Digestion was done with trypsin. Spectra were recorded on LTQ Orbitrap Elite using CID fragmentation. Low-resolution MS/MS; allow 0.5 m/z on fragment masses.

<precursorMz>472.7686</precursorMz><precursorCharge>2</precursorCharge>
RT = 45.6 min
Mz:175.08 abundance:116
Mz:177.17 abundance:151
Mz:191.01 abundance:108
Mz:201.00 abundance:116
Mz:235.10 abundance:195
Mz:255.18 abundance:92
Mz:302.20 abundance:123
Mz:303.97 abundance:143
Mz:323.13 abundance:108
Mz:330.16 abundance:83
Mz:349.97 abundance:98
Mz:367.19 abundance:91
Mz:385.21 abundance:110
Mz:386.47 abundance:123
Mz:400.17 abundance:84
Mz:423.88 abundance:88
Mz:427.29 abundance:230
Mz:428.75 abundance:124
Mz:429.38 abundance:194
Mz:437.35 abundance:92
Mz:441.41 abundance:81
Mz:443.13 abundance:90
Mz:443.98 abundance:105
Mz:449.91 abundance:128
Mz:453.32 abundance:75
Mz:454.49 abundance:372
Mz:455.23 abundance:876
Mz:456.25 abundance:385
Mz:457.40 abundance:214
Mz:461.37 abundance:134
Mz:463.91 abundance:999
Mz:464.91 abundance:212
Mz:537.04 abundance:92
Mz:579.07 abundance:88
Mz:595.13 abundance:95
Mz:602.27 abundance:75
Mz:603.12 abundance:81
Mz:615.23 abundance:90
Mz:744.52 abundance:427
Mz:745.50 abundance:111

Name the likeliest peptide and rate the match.
AEEIIELK
How sure: strong

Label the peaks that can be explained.
y5 = 615.23 | y6 = 744.52 | y7++ = 437.35 | b2 = 201.00 | b3 = 330.16 | b4 = 443.13 | a3 = 302.20 | prec-H2O++ = 463.91 | y6 iso1 = 745.50

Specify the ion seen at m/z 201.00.
m/z 201.00 is b2: the first 2 residues (AE), charge 1+.

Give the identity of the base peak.
Ion: prec-H2O++. m/z: 463.91. Corresponds to the whole peptide after loss of water.